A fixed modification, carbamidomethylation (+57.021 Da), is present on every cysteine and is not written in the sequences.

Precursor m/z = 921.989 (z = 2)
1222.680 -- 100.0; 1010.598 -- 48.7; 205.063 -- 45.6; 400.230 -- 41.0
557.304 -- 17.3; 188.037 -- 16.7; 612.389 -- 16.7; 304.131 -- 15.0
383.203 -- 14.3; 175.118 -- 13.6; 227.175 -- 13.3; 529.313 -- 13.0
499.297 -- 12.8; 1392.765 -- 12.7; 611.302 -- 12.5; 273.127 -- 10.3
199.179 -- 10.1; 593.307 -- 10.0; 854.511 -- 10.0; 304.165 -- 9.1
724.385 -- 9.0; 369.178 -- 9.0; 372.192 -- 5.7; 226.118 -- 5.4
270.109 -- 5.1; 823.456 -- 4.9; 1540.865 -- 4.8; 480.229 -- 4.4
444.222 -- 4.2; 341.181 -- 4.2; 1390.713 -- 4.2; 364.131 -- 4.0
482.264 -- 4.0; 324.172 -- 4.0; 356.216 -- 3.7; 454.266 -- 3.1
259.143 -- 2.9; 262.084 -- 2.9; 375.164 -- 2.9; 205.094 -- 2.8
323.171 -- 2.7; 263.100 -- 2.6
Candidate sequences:
1. GM[Oxidation]VFGIPDGVLELVPQR, 0.99
Modifications: oxidation on M2
Bond coverage: 10 of 16
Protein: Basement membrane-specific heparan sulfate proteoglycan core protein (HSPG2, P98160)
Protein positions: 486-502
Protein's organism: Homo sapiens
Observed mass: 1841.963 Da
Residues whose order the peaks leave open: G1-M2, G5-I6, P7-D8, G9-V10, L11-E12, P15-Q16
Interpreted peaks:
175.118: y1 +R
400.230: y3 +PQ
499.297: y4 +V
612.389: y5 +L
854.511: y7 +LE
1010.598: y9 +GV
1222.680: y11 +PD
1392.765: y13 +GI
205.063: b2 +GM[Oxidation]
304.131: b3 +V
383.203: y3-NH3
482.264: y4-NH3
724.385: y6-NH3
444.222: b5-CH4SO
557.304: b6-CH4SO
226.118: PQ internal
270.109: PDG internal
304.165: VFG internal
356.216: LEL internal
369.178: PDGV internal
611.302: PDGVLE internal

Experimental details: The sample analysed here came from Homo sapiens. The sample: material: skin, inner arm (sun-protected). enzyme=trypsin. Measured on LTQ Orbitrap Velos.